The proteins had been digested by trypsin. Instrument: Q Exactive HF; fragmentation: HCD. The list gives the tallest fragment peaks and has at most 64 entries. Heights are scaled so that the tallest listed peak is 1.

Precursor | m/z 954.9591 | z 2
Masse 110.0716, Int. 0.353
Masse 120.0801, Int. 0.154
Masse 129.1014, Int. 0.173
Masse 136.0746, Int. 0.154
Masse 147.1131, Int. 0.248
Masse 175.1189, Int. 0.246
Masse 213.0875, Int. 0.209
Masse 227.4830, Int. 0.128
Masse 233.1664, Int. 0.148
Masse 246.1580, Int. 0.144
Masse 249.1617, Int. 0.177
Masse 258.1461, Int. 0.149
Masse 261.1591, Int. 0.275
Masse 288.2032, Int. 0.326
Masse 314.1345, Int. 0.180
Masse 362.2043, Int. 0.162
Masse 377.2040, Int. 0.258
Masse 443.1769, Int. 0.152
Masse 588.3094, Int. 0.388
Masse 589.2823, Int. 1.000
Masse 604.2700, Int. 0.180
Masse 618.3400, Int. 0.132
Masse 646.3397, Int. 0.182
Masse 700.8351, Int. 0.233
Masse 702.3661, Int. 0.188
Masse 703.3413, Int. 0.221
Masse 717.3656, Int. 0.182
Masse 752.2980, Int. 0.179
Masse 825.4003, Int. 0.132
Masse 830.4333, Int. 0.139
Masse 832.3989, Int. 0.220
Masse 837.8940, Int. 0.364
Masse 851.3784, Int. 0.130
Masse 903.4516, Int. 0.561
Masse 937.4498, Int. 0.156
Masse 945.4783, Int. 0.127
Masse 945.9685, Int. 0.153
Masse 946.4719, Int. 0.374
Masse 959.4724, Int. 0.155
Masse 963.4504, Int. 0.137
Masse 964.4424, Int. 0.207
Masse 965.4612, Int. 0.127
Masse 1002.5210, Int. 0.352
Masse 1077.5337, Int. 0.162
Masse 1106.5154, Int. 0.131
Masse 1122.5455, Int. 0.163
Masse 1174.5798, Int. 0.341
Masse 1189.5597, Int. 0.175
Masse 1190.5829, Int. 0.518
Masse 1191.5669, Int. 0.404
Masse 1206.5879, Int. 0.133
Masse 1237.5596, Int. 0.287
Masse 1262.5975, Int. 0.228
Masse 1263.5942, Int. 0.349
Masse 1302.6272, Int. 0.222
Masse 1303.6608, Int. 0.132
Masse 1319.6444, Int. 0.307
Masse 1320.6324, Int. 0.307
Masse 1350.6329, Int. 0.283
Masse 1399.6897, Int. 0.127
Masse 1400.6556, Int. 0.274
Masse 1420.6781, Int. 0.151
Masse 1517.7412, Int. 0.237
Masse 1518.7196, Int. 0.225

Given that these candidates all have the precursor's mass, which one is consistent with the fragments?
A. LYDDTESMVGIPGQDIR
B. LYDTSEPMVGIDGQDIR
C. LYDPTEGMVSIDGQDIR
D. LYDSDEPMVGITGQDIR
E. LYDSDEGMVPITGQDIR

C (LYDPTEGMVSIDGQDIR). Matched b and y ions stand at 4 for A, 6 for B, 11 for C, 4 for D and 4 for E.

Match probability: 0.99
Ion assignments: y1 at 175.12 | y2 at 288.20 | y5 at 588.31 | y6 at 703.34 | y8 at 903.45 | y9 at 1002.52 | y11 at 1190.58 | y12 at 1319.64 | y13 at 1420.68 | y14 at 1517.74 | b11 at 1206.59 | a2 at 249.16 | internal-DPT at 314.13 | internal-DPTE at 443.18 | imm Y at 136.07
Probably mixed in: LFTFHADIC[Carbamidomethyl]TLPDTEK, charge 2, m/z 954.47; its peaks: y1 at 147.11 | b2 at 261.16 | y3 at 377.20 | y5 at 589.28 | b5 at 646.34 | y6 at 702.37 | b7 at 832.40 | b8 at 945.48 | y8 at 963.45 | y11 at 1262.60